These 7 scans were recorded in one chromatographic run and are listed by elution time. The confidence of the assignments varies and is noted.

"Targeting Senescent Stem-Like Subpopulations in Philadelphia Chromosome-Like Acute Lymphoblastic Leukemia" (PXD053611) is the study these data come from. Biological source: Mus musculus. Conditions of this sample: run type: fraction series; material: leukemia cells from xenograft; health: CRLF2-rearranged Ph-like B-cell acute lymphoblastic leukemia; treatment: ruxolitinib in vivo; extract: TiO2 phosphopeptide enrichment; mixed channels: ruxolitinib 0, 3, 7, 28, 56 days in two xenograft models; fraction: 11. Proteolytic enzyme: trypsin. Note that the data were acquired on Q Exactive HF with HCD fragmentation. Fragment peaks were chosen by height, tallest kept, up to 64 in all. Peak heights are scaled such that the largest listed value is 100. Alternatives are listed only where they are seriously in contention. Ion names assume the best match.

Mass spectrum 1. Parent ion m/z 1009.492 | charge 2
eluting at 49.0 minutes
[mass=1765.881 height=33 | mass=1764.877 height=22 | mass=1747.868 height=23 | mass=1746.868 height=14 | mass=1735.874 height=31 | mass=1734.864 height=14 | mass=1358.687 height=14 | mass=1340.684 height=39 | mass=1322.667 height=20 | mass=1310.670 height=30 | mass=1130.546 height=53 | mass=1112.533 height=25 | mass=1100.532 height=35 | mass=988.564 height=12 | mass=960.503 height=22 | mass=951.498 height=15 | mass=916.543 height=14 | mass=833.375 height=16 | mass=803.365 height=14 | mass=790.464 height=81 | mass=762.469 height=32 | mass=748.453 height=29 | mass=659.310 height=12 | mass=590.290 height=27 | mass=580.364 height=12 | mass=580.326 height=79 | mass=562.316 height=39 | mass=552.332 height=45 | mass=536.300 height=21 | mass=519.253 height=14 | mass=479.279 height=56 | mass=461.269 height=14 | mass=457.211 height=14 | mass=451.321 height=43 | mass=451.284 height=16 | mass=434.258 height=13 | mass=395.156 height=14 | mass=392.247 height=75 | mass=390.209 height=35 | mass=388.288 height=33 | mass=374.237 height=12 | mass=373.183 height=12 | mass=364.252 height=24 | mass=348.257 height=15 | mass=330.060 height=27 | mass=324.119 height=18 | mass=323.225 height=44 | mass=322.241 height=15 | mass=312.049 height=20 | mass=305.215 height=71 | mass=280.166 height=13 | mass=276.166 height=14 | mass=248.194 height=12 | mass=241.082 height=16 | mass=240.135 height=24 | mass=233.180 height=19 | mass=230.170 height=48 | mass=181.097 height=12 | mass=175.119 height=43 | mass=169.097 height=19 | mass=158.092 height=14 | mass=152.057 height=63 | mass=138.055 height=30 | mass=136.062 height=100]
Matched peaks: y1 175.119 | y2 276.166 | y3 390.209 | y4 519.253 | y5 590.290 | b1 392.247 | b2 479.279 | b3 580.326 | b5 790.464 | b7 988.564 | y1-17 158.092 | y3-17 373.183 | y6-98 659.310 | y8-98 833.375 | y11-98 1130.546 | y13-98 1340.684 | b2-18 461.269 | b3-18 562.316 | a1 364.252 | a2 451.284 | a3 552.332 | a5 762.469 | prec-98^2 960.503 | cleaved tag 305.215
Call: (tmtpro)-SSTPLPTVSSS(ph)AENTR
ID confidence: favoured, 75%
Runners-up: (tmtpro)-SSTPLPTVS(ph)SSAENTR (outside chance, 15%); (tmtpro)-SSTPLPTVSS(ph)SAENTR (outside chance, 5%)

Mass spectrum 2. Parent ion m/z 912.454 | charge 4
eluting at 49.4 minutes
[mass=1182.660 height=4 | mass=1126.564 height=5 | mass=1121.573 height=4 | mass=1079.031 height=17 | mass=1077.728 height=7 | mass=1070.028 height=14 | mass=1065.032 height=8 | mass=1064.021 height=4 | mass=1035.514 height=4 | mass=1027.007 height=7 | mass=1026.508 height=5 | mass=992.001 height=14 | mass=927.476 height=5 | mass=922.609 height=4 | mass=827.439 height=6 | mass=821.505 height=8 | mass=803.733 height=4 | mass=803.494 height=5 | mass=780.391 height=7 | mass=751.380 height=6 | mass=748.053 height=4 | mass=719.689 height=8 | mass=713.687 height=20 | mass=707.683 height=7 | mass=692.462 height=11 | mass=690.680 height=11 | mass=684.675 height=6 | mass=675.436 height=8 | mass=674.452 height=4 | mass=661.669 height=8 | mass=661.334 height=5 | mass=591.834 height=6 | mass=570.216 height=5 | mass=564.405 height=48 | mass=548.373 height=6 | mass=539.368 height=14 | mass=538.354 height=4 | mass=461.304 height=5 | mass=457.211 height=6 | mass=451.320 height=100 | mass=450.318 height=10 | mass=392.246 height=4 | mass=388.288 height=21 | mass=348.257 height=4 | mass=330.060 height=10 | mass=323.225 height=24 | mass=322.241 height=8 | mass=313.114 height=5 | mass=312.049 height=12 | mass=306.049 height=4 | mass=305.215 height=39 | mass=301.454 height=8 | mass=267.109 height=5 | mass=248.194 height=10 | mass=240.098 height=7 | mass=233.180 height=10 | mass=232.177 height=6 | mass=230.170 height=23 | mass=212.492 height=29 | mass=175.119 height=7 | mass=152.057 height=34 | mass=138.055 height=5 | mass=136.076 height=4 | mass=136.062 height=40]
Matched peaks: y1 451.320 | y2 564.405 | y3 692.462 | y4 821.505 | b1 392.246 | b5 1182.660 | b5^2 591.834 | b9^2 827.439 | b11^2 927.476 | b12^2 992.001 | b12^3 661.669 | b13^2 1035.514 | b13^3 690.680 | y3-18 674.452 | y3-17 675.436 | y4-18 803.494 | y11-18^2 780.391 | b13-18^2 1026.508 | b13-17^2 1027.007 | b14-98^2 1070.028 | b15-98^2 1126.564 | cleaved tag 305.215
Call: (tmtpro)-SK(tmtpro)NEDRGEEEAESS(ph)ISSTSNEQLK(tmtpro)
ID confidence: outside chance, 20%
Runners-up: (tmtpro)-SK(tmtpro)NEDRGEEEAES(ph)SISSTSNEQLK(tmtpro) (outside chance, 20%); (tmtpro)-SK(tmtpro)NEDRGEEEAESSISS(ph)TSNEQLK(tmtpro) (outside chance, 15%); (tmtpro)-SK(tmtpro)NEDRGEEEAESSIS(ph)STSNEQLK(tmtpro) (outside chance, 15%)

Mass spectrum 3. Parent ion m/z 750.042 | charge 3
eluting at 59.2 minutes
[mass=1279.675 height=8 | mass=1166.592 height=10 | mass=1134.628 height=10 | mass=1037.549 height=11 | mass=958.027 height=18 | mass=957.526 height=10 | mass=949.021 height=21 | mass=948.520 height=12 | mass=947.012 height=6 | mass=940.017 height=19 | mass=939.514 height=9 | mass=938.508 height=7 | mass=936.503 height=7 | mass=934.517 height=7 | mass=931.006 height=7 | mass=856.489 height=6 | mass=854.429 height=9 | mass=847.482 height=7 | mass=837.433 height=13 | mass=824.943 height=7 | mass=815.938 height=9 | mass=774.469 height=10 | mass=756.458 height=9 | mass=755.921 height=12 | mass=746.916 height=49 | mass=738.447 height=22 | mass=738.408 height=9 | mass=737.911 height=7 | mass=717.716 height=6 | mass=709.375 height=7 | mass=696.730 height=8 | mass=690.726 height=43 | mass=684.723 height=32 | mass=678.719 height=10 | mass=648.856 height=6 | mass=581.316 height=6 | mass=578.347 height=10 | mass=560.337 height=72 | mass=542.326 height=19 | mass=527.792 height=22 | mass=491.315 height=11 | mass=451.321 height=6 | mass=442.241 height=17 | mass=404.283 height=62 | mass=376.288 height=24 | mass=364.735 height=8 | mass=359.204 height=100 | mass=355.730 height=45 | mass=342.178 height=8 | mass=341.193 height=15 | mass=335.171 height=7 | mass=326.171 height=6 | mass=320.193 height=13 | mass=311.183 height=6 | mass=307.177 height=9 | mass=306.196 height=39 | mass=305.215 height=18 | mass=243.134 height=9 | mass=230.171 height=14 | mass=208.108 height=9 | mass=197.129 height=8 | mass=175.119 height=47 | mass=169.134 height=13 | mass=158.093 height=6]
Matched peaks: y1 175.119 | y3 359.204 | b1 404.283 | b2 491.315 | b5 854.429 | y1-17 158.093 | y3-18 341.193 | y3-17 342.178 | y4-98 442.241 | y9-98^2 527.792 | y11-98^2 648.856 | y13-98^2 746.916 | b3-98 560.337 | b5-98 756.458 | a1 376.288 | PV-28 internal 169.134 | PV internal 197.129 | LE internal 243.134 | cleaved tag 305.215
Call: (tmtpro)-VSS(ph)PVLETVQQRT(ph)PSR
ID confidence: probable, 95%

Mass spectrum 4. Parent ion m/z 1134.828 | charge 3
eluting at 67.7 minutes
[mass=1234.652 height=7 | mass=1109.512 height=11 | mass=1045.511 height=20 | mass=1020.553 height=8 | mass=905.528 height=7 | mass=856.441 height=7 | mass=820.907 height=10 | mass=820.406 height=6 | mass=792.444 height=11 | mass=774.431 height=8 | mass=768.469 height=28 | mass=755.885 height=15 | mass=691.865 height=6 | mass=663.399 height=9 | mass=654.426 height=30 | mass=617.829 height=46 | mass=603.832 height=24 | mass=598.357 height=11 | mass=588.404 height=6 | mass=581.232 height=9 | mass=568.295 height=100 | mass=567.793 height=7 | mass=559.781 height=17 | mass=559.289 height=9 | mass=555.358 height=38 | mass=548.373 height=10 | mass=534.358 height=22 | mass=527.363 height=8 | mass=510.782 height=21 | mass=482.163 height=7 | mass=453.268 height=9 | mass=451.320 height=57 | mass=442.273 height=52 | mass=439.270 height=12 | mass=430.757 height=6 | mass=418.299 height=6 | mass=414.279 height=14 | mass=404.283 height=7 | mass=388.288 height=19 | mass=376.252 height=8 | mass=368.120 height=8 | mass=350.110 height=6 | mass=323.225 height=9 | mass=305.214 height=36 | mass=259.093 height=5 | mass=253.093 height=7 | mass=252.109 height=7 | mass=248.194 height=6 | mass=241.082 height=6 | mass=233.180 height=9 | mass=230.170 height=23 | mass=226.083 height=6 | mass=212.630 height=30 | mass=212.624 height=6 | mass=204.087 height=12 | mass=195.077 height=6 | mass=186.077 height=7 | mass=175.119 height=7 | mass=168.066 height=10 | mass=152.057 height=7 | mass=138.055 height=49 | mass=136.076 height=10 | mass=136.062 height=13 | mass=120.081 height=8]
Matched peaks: y1 451.320 | y2 598.357 | y4 856.441 | b1 442.273 | b2 555.358 | b3 654.426 | b4 768.469 | b5 905.528 | b5^2 453.268 | b6 1020.553 | b6^2 510.782 | b7^2 568.295 | b8 1234.652 | b8^2 617.829 | b10^2 755.885 | b11^2 820.406 | y2-64 534.358 | y3-64 663.399 | y4-64 792.444 | b7-18^2 559.289 | b7-17^2 559.781 | a1 414.279 | a2 527.363 | EE-18 internal 241.082 | NH internal 252.109 | HD internal 253.093 | EE internal 259.093 | HDD internal 368.120 | NHDD internal 482.163 | imm. F 120.081 | cleaved tag 305.214 | b11^2 M+1 820.907
Call: (tmtpro)-HIVNHDDVFEESEELS(ph)S(ph)DEEM(ox)K(tmtpro)
ID confidence: uncertain, 55%
Runners-up: (tmtpro)-HIVNHDDVFEES(ph)EELS(ph)SDEEM(ox)K(tmtpro) (outside chance, 25%); (tmtpro)-HIVNHDDVFEES(ph)EELSS(ph)DEEM(ox)K(tmtpro) (outside chance, 20%)

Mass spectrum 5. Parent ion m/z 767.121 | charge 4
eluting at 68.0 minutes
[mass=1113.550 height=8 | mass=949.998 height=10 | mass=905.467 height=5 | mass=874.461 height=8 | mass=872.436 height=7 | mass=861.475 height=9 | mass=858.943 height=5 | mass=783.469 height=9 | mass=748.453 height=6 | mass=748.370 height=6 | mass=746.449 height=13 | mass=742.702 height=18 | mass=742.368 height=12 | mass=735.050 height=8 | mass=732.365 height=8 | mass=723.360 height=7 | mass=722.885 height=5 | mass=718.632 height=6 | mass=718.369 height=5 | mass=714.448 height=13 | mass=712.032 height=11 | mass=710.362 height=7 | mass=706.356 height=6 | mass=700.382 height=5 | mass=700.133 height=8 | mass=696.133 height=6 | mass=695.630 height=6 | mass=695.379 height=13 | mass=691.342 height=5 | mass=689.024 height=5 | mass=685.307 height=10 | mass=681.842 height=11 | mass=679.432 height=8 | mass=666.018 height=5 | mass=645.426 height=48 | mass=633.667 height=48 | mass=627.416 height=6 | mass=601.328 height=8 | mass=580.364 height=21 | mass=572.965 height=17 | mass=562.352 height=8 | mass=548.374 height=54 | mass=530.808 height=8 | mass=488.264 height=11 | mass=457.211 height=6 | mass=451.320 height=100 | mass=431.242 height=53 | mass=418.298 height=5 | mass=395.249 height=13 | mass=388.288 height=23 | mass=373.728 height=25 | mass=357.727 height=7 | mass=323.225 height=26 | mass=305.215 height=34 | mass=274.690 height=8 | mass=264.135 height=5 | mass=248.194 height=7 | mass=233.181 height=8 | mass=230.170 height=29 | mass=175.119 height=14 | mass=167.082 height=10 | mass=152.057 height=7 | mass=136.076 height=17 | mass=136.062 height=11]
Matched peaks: y1 451.320 | y2 548.374 | y2^2 274.690 | y3 645.426 | b4 746.449 | b4^2 373.728 | b5 861.475 | b5^2 431.242 | b6^2 488.264 | b9^2 681.842 | b10^2 732.365 | b12^2 858.943 | b12^3 572.965 | y3-18 627.416 | y4-98 714.448 | y4-98^2 357.727 | b10-18^2 723.360 | b14-98^2 949.998 | cleaved tag 305.215
Call: (tmtpro)-RLGDDNLC(cam)NTPRLS(ph)PC(cam)S(ph)PPK(tmtpro)
ID confidence: probable, 95%

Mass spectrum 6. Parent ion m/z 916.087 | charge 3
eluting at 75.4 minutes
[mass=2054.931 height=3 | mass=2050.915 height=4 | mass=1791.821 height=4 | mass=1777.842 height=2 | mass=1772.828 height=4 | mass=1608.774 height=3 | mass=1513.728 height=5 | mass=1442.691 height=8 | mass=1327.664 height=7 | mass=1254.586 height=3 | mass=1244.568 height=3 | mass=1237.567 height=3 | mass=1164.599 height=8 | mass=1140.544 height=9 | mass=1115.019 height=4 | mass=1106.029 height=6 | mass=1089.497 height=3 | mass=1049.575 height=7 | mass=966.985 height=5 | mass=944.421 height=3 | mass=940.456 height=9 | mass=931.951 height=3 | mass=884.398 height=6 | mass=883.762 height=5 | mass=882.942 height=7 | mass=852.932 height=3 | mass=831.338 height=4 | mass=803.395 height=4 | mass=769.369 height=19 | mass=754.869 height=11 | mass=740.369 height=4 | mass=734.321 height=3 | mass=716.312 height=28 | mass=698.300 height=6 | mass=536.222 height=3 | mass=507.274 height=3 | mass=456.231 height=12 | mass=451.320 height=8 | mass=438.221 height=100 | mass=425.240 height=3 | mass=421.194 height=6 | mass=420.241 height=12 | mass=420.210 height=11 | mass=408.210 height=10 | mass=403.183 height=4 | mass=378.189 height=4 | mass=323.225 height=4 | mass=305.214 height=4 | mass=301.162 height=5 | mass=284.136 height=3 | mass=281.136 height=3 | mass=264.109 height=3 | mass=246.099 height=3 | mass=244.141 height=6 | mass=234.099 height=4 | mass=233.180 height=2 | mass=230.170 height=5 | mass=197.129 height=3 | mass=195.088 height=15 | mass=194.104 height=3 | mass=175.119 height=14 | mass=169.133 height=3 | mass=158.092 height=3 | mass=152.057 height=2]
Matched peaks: y1 175.119 | b1 420.241 | b2 507.274 | b4 769.369 | b5 884.398 | b11^2 754.869 | b12^2 803.395 | b13^2 852.932 | b15^2 966.985 | b17^2 1106.029 | y1-17 158.092 | y2-98 244.141 | y3-98 301.162 | y4-98 438.221 | y6-98 716.312 | y7-98 831.338 | y8-98 944.421 | y10-98 1140.544 | y11-98 1254.586 | y15-98 1608.774 | y16-98^2 882.942 | y17-98^2 940.456 | y20-98^2 1115.019 | PV-28 internal 169.133 | HG internal 195.088 | PV internal 197.129 | PVLD internal 425.240 | cleaved tag 305.214
Call: (tmtpro)-DSFDDRGPSLNPVLDYDHGS(ph)R
ID confidence: secure, 99%

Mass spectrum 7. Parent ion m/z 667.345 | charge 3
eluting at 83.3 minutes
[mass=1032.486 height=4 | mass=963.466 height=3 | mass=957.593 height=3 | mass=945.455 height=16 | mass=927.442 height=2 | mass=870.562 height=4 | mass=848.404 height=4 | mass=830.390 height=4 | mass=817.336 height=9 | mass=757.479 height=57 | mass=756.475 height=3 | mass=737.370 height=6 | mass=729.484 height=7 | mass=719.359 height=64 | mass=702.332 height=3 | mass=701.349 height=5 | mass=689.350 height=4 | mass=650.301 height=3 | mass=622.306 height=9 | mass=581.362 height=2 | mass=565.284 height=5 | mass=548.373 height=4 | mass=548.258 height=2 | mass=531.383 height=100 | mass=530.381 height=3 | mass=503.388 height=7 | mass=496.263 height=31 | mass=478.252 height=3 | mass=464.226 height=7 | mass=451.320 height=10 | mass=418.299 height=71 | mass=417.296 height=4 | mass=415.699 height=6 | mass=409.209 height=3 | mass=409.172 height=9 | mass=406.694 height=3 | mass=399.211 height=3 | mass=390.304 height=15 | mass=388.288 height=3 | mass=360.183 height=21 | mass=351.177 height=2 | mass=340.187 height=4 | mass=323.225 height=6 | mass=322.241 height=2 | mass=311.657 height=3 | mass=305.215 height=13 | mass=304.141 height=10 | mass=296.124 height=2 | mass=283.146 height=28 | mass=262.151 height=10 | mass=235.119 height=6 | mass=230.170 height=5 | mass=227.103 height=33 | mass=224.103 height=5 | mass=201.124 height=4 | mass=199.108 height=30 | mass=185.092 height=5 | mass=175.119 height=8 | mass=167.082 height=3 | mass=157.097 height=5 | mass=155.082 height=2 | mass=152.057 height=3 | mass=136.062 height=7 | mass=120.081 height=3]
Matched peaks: y1 175.119 | y2 262.151 | y3 399.211 | y4 496.263 | y7 817.336 | y7^2 409.172 | b1 418.299 | b2 531.383 | b4 757.479 | b5 870.562 | b6 957.593 | y4-18 478.252 | y5-98 565.284 | y5-98^2 283.146 | y6-98 622.306 | y6-98^2 311.657 | y7-98 719.359 | y7-98^2 360.183 | y8-98 848.404 | y9-98 945.455 | y10-98 1032.486 | a1 390.304 | a2 503.388 | a4 729.484 | PG internal 155.082 | SP-28 internal 157.097 | SP-18 internal 167.082 | SP internal 185.092 | PE-28 internal 199.108 | LS internal 201.124 | PE internal 227.103 | PH internal 235.119 | LPE internal 340.187 | cleaved tag 305.215
Call: (tmtpro)-LLPELSPEPGS(ph)PHSR
ID confidence: secure, 99%